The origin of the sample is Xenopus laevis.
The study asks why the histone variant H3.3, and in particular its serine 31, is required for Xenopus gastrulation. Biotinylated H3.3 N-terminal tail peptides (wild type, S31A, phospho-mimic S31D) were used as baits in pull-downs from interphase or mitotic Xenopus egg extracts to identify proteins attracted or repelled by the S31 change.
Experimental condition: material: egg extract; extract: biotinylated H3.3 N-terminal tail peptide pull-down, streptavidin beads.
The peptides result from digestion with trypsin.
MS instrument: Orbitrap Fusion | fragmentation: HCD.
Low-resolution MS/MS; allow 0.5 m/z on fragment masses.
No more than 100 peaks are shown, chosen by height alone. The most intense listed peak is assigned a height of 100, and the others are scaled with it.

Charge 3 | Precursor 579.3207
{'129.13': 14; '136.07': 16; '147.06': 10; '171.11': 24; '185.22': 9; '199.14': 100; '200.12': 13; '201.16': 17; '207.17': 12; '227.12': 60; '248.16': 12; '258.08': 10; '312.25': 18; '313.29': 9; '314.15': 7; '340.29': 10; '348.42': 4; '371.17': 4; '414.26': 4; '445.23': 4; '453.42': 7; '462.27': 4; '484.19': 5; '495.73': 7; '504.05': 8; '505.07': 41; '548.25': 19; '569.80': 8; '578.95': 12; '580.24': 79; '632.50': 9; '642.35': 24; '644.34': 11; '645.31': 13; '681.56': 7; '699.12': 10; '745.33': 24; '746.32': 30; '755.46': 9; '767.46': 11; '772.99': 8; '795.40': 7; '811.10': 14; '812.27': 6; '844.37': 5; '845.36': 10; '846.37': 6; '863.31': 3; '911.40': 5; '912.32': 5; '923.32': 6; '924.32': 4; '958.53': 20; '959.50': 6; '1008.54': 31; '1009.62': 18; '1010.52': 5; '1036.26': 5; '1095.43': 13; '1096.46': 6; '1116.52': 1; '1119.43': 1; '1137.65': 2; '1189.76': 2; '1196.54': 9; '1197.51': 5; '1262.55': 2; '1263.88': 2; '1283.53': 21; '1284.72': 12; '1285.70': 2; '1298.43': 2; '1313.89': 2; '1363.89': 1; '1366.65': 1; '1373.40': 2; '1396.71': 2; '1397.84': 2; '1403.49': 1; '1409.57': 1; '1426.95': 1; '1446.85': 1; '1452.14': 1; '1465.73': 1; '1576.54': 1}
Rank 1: LLIISTSPYNEKETK (confidence 99%)
Modified residues: none; Chemical formula: C78H130N18O26; Precursor mass error: -0.1 ppm; Share of listed intensity explained: 57%; Backbone bonds with an ion: 9 of 14; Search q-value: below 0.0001; Measured neutral mass: 1734.940 Da; Residues the ladder does not order: Y9-E13
Fragment matches:
129.13	y(1)-H2O
136.07	immonium Y
147.06	y(1)
199.14	a(2)
227.12	b(2)
248.16	y(2)
312.25	a(3)
340.29	b(3)
453.42	b(4)
495.73	y(8)-H2O(2+)
504.05	y(13)(3+)
505.07	y(4) or y(8)(2+)
548.25	y(9)(2+)
642.35	y(11)(2+)
699.12	y(12)(2+)
745.33	b(13)(2+)
746.32	y(13)-H2O(2+)
755.46	y(13)(2+)
795.40	b(14)(2+)
911.40	y(7)
1008.54	y(8)
1009.62	y(8)+i
1095.43	y(9)
1096.46	y(9)+i
1196.54	y(10)
1197.51	y(10)+i
1283.53	y(11)
1284.72	y(11)+i
1396.71	y(12)